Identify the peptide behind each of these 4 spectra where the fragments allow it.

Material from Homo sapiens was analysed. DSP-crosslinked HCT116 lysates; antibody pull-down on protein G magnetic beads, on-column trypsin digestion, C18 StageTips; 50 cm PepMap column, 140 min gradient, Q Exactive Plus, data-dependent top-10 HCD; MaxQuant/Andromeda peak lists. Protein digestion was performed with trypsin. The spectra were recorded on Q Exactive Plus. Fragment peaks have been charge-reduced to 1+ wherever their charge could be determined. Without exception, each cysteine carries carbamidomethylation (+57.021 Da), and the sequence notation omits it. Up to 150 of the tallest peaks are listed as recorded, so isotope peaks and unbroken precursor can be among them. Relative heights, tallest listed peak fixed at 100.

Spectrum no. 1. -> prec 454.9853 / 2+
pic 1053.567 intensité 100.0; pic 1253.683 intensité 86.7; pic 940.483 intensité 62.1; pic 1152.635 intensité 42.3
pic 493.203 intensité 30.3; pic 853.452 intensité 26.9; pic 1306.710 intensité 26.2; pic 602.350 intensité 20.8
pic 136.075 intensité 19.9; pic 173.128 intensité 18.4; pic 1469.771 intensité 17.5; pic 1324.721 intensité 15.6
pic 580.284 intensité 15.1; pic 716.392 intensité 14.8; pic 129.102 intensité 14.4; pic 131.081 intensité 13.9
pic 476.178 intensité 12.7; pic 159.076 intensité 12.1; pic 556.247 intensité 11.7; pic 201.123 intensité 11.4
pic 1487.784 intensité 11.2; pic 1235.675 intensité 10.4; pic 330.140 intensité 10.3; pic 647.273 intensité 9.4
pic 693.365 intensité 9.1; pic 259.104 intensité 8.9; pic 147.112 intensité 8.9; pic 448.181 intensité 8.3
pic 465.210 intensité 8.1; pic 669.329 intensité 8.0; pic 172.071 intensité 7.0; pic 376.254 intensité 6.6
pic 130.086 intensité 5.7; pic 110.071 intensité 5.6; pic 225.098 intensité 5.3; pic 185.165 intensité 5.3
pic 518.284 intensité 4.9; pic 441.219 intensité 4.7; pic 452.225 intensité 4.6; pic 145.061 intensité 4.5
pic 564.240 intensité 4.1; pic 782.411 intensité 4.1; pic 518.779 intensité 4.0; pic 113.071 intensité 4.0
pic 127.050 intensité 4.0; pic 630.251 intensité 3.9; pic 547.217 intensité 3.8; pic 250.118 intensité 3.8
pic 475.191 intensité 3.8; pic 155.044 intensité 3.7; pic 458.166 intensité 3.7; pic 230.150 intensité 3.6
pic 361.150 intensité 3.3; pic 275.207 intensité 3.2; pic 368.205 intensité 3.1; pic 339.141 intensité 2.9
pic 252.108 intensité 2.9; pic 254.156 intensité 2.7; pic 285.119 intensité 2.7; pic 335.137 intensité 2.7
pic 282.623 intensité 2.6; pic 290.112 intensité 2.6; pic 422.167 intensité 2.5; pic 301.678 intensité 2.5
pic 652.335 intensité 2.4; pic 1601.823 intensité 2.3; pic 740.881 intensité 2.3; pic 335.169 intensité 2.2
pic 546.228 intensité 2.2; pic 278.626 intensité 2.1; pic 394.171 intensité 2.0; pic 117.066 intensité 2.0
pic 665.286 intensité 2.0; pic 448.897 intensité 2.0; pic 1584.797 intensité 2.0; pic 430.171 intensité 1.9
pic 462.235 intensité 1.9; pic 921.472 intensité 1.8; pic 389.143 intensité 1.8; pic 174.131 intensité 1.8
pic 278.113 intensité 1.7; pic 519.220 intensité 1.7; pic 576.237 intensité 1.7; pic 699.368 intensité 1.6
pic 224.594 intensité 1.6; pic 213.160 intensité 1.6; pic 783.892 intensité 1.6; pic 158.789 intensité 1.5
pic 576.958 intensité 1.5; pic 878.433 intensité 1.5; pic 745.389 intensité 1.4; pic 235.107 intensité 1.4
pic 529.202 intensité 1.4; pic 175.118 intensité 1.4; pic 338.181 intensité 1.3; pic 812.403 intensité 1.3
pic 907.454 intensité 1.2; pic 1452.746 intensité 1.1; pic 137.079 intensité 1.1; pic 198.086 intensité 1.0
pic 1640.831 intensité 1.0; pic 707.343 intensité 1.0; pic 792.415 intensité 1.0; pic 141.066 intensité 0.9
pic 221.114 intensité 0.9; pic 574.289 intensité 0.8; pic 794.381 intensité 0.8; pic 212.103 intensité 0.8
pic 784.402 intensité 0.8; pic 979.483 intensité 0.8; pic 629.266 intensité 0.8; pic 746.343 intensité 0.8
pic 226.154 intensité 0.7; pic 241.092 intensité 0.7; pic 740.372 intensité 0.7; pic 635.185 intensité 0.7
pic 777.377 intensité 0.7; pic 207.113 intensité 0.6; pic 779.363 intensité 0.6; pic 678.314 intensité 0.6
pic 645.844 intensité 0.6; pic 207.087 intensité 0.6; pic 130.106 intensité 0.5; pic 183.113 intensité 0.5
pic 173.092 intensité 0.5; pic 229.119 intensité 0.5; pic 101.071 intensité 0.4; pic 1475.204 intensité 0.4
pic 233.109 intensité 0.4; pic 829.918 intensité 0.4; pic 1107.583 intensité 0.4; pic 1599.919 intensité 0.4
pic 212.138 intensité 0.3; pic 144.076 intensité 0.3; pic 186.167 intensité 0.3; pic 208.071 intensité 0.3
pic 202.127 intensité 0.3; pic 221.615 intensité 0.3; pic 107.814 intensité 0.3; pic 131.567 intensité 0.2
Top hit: no peptide assigned

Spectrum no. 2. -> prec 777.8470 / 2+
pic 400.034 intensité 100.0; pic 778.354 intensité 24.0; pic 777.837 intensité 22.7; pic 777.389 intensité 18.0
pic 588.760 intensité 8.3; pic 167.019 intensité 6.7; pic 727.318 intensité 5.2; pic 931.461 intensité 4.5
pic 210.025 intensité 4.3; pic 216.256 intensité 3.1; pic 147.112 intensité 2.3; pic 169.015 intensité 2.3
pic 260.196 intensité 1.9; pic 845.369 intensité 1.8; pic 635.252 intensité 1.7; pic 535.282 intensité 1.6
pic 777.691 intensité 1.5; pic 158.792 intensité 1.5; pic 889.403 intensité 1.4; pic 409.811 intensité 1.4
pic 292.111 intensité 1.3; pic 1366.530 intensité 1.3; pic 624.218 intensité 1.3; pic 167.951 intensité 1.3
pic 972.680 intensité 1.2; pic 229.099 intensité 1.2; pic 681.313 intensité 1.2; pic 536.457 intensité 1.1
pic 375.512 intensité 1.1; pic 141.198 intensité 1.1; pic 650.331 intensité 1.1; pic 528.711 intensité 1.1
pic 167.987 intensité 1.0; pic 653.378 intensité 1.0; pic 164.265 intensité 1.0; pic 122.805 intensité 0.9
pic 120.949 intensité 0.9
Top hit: unknown

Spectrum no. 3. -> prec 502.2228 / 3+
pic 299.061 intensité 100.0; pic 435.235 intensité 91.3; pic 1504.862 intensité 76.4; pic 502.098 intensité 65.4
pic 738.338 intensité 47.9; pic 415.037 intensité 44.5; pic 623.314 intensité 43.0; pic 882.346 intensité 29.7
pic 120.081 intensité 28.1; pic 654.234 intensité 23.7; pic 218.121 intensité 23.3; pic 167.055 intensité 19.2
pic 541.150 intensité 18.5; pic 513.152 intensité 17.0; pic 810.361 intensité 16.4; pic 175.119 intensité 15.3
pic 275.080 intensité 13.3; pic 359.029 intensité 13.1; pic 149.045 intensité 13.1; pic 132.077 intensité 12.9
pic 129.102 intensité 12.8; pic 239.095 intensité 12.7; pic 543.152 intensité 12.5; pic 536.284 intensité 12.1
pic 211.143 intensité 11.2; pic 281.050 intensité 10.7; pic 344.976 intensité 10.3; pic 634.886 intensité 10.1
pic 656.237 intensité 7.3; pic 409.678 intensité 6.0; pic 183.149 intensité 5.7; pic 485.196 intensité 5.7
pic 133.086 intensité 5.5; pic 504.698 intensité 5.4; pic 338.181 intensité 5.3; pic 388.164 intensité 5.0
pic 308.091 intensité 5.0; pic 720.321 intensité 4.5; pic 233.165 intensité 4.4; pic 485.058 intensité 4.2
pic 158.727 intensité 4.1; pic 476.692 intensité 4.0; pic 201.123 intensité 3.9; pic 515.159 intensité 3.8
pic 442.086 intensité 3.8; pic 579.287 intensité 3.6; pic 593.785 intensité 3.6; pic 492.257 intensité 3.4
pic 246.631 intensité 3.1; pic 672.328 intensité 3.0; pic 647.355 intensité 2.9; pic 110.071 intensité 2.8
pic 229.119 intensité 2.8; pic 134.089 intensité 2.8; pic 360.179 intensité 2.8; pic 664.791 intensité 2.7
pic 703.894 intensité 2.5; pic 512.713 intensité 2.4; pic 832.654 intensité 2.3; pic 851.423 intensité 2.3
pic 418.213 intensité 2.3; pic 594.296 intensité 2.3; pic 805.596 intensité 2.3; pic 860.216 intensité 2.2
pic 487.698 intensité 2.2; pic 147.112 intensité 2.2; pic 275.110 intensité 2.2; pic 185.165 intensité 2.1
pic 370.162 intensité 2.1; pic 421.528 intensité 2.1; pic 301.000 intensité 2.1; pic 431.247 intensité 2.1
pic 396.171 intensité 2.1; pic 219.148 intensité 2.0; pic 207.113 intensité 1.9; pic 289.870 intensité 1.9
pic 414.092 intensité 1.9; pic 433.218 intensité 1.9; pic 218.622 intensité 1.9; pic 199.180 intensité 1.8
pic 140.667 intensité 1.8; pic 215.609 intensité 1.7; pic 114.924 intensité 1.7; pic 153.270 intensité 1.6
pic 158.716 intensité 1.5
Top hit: no peptide assigned

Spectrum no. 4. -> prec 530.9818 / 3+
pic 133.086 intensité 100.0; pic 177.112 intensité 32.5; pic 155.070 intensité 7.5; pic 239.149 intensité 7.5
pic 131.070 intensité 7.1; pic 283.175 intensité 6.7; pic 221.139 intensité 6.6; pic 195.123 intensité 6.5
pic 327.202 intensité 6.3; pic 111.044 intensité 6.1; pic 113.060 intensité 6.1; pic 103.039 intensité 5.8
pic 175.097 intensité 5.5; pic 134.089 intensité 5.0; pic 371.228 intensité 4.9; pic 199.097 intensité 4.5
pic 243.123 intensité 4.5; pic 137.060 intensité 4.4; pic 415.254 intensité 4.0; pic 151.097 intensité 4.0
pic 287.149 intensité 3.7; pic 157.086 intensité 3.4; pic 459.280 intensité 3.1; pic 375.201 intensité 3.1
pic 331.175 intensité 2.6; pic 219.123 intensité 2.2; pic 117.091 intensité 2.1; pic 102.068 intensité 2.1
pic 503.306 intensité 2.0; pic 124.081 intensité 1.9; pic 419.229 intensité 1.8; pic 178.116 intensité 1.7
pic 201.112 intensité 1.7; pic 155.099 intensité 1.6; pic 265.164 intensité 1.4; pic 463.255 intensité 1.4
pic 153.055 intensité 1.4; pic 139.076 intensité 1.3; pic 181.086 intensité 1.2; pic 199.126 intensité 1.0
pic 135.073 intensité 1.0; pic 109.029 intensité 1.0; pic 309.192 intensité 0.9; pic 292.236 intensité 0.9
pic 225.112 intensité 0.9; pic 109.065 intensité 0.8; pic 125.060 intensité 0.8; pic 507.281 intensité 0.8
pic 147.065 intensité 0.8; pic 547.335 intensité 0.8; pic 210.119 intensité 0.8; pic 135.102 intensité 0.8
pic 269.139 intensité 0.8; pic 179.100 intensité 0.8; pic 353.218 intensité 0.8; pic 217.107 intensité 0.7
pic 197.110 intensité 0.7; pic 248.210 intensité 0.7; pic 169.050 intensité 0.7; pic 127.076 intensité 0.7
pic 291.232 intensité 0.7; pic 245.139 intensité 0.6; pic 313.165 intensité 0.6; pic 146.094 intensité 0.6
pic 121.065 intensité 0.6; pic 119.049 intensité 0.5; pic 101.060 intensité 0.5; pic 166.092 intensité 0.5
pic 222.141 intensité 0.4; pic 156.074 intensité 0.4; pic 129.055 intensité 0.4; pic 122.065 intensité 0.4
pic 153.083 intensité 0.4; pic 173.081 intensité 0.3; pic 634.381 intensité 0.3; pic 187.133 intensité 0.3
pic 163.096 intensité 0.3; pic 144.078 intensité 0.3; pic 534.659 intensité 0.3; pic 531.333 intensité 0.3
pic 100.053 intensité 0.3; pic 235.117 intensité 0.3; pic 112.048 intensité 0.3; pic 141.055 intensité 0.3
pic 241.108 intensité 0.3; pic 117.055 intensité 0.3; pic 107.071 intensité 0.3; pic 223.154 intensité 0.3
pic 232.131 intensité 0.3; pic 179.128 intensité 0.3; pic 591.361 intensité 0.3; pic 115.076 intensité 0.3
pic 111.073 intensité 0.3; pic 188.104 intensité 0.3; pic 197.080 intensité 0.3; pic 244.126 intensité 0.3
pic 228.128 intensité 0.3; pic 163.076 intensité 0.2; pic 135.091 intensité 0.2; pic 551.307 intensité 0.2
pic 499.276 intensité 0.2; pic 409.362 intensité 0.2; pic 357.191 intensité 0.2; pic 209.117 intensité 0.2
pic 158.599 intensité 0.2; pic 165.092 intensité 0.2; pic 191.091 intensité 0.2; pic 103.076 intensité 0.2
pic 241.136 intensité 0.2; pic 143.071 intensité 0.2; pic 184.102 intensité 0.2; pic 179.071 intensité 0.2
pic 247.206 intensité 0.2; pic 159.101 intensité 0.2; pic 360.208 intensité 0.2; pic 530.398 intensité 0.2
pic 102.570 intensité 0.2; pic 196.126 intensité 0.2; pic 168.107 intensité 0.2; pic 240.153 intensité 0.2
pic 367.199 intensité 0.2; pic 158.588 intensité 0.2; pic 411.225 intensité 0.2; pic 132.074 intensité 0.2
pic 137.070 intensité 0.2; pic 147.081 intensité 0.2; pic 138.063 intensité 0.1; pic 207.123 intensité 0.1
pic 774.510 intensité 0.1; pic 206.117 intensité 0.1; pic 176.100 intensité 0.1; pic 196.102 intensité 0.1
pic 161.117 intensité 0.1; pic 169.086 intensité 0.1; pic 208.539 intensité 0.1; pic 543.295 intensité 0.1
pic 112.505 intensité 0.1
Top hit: not identified